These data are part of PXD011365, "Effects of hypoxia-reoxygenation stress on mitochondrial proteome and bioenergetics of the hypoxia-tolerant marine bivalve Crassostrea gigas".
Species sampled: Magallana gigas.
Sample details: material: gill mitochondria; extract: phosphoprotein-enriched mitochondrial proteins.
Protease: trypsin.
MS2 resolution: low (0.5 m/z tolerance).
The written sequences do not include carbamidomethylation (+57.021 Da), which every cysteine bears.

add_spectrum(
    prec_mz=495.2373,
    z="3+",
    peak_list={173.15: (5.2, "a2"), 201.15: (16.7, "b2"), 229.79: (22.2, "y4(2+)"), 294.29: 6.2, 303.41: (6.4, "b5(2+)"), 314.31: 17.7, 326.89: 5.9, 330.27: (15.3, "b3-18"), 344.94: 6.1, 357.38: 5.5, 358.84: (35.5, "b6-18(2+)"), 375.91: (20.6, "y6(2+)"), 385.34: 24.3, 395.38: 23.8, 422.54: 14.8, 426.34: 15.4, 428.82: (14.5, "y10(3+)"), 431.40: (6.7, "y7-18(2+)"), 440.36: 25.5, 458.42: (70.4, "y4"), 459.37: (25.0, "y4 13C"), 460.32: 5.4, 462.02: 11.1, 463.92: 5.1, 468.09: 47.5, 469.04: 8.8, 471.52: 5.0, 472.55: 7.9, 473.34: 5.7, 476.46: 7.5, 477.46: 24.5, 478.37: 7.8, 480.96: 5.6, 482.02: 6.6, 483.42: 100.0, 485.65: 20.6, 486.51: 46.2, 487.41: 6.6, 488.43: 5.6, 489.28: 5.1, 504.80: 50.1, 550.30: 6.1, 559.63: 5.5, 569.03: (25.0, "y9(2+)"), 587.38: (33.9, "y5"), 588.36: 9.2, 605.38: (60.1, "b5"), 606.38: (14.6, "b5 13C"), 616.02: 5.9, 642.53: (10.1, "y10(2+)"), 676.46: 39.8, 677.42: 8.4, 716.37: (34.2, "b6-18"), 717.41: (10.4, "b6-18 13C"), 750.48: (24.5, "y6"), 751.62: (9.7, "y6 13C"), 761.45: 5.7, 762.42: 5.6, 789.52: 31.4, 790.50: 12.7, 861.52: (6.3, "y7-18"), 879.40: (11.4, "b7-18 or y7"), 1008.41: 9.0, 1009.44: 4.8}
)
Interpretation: EAM(ox)EKEYEPLTK (0.99)
Modifications: oxidation on M3 | Molecular formula: C64H102N14O24S | Calculated mass: 1482.6912 Da | Error: -0.8 ppm | Backbone bonds with an ion: 6 of 11 | Neutral mass: 1482.690 Da | Residues whose order the peaks leave open: E1-A2, E4-K5, P9-K12